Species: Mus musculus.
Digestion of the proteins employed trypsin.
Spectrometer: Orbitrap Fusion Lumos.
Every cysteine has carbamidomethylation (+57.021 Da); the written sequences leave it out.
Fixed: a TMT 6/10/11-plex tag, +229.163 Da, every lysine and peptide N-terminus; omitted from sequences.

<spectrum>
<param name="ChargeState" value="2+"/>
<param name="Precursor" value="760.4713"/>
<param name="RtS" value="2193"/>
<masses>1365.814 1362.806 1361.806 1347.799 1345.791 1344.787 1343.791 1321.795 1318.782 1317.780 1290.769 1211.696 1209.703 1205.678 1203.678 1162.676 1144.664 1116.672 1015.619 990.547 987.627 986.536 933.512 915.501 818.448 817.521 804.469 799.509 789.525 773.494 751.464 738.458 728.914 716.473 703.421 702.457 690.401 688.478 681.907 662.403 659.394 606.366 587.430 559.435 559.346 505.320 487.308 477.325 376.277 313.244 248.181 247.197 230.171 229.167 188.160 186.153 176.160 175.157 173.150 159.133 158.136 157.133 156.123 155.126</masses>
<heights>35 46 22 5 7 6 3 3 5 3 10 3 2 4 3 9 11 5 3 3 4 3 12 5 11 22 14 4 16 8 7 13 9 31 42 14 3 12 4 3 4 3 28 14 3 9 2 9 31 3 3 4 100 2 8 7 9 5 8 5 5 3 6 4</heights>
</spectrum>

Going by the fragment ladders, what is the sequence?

Neutral mass 1518.928 Da (precursor m/z 760.4713, 2+).

Reading from the C-terminal end, the y series starts at water plus a proton (19.018):
y1 376.277: +357.259 = K(+229.16)
y2 505.320: +129.043 = E
y3 606.366: +101.046 = T
y4 703.421: +97.055 = P
y5 804.469: +101.048 = T
y6 933.512: +129.043 = E
Remaining mass between the last y ion and MH+: 586.42 = K(+229.16) with the terminal +229.16

b ions read from the N-terminal end; the starting point is a proton (1.007):
b1 587.430: +586.423 = K(+229.16) with the terminal +229.16
b2 716.473: +129.043 = E
b3 817.521: +101.048 = T
b5 1015.619: +198.098 = a gap that may be P + T (this step gives no order)
b6 1144.664: +129.045 = E
From the final b ion to the full peptide (MH+, water subtracted): 357.26 = K(+229.16)

The spectrum is assigned to KETPTEK, calculated mass 1518.923 Da.

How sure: almost certain, 99%
Explained peaks: intact tag = 230.171 | y(1) = 376.277 | y(2)-H2O = 487.308 | y(2) = 505.320 | a(1) = 559.435 | b(1) = 587.430 | y(3) = 606.366 | a(2) = 688.478 | y(4) = 703.421 | b(2) = 716.473 | precursor-H2O^2+ = 751.464 | a(3) = 789.525 | b(3)-H2O = 799.509 | y(5) = 804.469 | b(3) = 817.521 | y(6)-H2O = 915.501 | y(6) = 933.512 | a(5) = 987.627 | b(5) = 1015.619 | a(6) = 1116.672 | b(6) = 1144.664